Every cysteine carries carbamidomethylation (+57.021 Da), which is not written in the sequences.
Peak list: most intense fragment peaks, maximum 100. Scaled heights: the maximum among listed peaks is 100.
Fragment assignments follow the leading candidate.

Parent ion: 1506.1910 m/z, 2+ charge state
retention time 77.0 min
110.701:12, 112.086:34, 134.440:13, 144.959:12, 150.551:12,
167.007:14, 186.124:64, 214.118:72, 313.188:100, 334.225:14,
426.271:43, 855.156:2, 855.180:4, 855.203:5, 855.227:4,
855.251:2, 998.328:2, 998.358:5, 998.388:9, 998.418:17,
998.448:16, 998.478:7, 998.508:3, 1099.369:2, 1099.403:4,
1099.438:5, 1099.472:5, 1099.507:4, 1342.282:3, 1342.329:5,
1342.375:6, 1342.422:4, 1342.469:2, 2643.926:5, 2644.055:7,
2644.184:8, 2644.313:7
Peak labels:
m/z 998.418: y8
m/z 1099.472: y9
m/z 214.118: b2
m/z 313.188: b3
m/z 426.271: b4
m/z 186.124: a2
Peptide candidates:
* NVVLIDSMPTSLSNYYDTPFTEMMDK, 60%
Observed mass: 3010.367 Da

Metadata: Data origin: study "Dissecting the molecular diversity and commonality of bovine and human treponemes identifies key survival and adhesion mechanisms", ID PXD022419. Recorded for this sample: organism: Treponema pedis; material: cell pellet. The proteins had been digested by trypsin. Analysis was carried out on Q Exactive.